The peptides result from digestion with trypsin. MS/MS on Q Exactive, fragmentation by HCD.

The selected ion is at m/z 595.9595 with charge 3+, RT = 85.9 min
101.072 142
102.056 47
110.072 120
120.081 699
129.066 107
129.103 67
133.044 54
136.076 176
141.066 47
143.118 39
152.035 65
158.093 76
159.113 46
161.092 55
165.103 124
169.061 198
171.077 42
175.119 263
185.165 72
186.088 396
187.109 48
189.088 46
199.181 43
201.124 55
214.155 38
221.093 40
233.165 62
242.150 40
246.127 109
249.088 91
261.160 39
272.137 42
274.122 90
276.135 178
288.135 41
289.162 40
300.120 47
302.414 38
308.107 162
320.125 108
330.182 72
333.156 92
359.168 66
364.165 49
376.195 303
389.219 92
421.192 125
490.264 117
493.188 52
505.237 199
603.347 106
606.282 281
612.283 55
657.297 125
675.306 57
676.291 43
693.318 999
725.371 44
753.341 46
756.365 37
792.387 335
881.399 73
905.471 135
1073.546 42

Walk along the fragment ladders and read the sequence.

Since the precursor at m/z 595.9595 has charge 3+, its neutral mass is 1784.857 Da.

y series | from C-terminus | start H2O + H+ (19.018):
y1 175.119: +156.101 = R
y2 289.162: +114.043 = N
y3 376.195: +87.033 = S
y4 505.237: +129.042 = E
y6 693.318: +188.081 = a mass that would fit G + M, or S + T
y7 792.387: +99.069 = V
y8 905.471: +113.084 = L/I
Intact peptide (MH+) less the final y ion: 880.39 = a gap, left open

In the b series, reading runs from the N-terminus and begins at a proton (1.007):
b2 186.088: +185.081 = a mass that would fit A + N, or G + Q
b3 333.156: +147.068 = F
b4 493.188: +160.032 = C(+57.02)
b6 753.341: +260.153 = a mass that would fit F + L/I
b7 881.399: +128.058 = Q

Together the steps give <gap 185.081>FC[Carbamidomethyl]<gap 260.153>QLV<gap 188.081>ESNR, with each open stretch written as its mass. Any L could be I.

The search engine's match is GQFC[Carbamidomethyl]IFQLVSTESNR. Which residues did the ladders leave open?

185.081 Da is GQ, whose residues add up to 185.080.
260.153 Da is IF, whose residues add up to 260.152.
188.081 Da is ST, whose residues add up to 188.080.
The peptide's calculated mass is 1784.852 Da.

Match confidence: 0.99
Assigned peaks: 101.072: Q immonium, 102.056: E immonium, 120.081: F immonium, 133.044: C(cam) immonium, 158.093: a2, 159.113: internal VS-28, 161.092: internal ST-28, 169.061: b2-17, 171.077: internal ST-18, 175.119: y1, 186.088: b2, 187.109: internal VS, 189.088: internal ST, 214.155: internal QL-28, 233.165: internal IF-28, 242.150: internal QL, 246.127: internal C[Carbamidomethyl]I-28, 261.160: internal IF, 272.137: y2-17, 274.122: internal C[Carbamidomethyl]I, 276.135: internal QF, 289.162: y2, 308.107: internal FC[Carbamidomethyl], 333.156: b3, 359.168: y3-17, 376.195: y3, 389.219: internal IFQ, 421.192: internal FC[Carbamidomethyl]I, 493.188: b4, 505.237: y4, 675.306: y6-18, 676.291: y6-17, 693.318: y6, 753.341: b6, 792.387: y7, 881.399: b7, 905.471: y8